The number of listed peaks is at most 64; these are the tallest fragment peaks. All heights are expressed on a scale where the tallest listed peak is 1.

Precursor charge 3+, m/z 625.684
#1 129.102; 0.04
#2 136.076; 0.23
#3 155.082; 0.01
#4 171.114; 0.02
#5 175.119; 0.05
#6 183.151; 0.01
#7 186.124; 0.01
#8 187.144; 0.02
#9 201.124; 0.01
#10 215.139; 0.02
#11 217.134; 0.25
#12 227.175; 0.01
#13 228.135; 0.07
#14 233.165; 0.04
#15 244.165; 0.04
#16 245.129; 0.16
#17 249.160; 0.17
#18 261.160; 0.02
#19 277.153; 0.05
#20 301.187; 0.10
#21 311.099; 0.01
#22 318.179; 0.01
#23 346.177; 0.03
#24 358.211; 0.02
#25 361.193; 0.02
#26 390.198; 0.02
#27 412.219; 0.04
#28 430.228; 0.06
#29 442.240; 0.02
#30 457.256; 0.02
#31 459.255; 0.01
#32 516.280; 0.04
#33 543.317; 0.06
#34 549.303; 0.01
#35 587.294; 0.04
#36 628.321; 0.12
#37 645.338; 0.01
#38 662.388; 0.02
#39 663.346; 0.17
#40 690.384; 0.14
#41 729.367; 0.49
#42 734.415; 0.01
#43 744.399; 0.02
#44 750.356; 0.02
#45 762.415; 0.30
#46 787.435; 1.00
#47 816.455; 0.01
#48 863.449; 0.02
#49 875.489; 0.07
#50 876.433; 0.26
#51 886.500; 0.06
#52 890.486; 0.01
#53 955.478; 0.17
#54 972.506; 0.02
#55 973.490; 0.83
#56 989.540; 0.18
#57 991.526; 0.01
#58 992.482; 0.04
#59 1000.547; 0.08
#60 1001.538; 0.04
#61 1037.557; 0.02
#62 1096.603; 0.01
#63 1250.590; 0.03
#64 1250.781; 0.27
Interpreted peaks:
y1-H2O: 129.102
y2: 244.165
b3: 301.187
internal PFL: 358.211
y4-H2O: 412.219
y4: 430.228
b5: 459.255
b6: 516.280
y5: 543.317
y16(3+): 549.303
b7-H2O: 645.338
b7: 663.346
y6: 690.384
a8: 734.415
b8-H2O: 744.399
b8: 762.415
y7: 787.435
b16(2+): 816.455
b9: 875.489
y8: 886.500
b10-NH3: 972.506
b10: 989.540
y9: 1000.547
y10-NH3: 1096.603
Possible peptides: {"KTATGGFVLNVPFLEGPK": 0.99}
Modified residues: none | Share of listed intensity explained: 40% | Backbone bonds with an ion: 13 of 17 | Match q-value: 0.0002 | Precursor neutral mass: 1874.030 Da | Order taken from the database: K1-T2, T4-G5, E15-G16, P17-K18

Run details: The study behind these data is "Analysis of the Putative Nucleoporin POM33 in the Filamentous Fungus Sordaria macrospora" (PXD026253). The biological material was derived from Sordaria macrospora. Recorded for this sample: material: mycelium; medium: biomalt maize medium (BMM), liquid; time: 3 days growth; extract: anti-TagRFP-T pulldown, in-gel tryptic digest. Digestion of the proteins employed trypsin. Instrument of acquisition: Q Exactive HF. The software merged each recognised isotope cluster into one peak at charge 1.